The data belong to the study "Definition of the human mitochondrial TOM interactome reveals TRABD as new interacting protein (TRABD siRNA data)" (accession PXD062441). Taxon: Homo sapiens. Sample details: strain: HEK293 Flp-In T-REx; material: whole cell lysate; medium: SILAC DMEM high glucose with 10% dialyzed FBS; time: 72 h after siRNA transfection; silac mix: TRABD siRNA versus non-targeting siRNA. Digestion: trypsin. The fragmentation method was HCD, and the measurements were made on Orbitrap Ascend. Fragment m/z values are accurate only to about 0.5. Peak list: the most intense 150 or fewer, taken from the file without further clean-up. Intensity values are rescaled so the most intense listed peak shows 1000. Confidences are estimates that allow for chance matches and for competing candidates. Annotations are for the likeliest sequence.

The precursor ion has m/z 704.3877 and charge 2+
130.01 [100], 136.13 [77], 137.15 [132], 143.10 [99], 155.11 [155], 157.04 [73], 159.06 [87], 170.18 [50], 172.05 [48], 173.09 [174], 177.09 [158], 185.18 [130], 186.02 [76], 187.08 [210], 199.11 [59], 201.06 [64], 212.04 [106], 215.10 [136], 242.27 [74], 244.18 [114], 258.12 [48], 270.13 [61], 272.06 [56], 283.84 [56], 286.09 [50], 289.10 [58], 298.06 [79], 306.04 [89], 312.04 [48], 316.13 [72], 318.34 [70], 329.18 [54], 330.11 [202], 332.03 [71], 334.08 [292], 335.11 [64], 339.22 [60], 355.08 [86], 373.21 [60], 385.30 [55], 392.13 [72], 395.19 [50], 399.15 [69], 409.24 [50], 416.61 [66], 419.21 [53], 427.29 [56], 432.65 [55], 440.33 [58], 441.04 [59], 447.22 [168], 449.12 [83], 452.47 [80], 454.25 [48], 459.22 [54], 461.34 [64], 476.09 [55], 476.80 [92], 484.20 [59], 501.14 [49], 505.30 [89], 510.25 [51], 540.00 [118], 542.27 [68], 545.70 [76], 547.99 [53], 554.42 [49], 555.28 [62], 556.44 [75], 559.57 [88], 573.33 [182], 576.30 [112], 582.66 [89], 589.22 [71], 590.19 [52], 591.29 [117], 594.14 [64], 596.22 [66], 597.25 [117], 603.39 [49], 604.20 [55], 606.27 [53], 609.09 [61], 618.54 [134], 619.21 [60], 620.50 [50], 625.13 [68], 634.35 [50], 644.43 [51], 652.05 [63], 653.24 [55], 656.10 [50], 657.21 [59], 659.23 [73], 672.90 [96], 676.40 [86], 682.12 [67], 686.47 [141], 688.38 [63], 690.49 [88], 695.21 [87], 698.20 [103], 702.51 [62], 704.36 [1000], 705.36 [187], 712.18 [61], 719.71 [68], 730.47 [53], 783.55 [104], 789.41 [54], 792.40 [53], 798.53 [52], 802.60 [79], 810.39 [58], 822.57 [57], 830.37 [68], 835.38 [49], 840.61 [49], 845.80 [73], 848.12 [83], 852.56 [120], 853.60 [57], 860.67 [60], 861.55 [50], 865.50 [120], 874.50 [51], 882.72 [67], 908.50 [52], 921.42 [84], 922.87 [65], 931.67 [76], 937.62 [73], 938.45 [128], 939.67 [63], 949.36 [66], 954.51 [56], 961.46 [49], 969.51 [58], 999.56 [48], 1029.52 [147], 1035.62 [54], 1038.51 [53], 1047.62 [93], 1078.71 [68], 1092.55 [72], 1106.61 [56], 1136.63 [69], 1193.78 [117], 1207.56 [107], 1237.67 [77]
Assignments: 155.11 -> y1, 212.04 -> y2, 440.33 -> y4, 576.30 -> y5, 802.60 -> y7, 931.67 -> y8, 1078.71 -> y9, 540.00 -> y9^2, 1193.78 -> y10, 597.25 -> y10^2, 215.10 -> b2, 330.11 -> b3, 606.27 -> b5, 137.15 -> y1-H2O, 312.04 -> b3-H2O, 459.22 -> b4-H2O, 187.08 -> a2
Match: DVDFELIK[+8.0142]VEGK[+8.0142], probability 99%
Molecular formula: C51[13C]12H102N10[15N]4O21; Calculated mass: 1406.7628 Da; Precursor error: -1.4 ppm; Share of listed intensity explained: 14%; Backbone bonds with an ion: 8 of 11; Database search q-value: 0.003; Neutral mass: 1406.761 Da; Residues the ladder does not order: D1-V2, V9-E10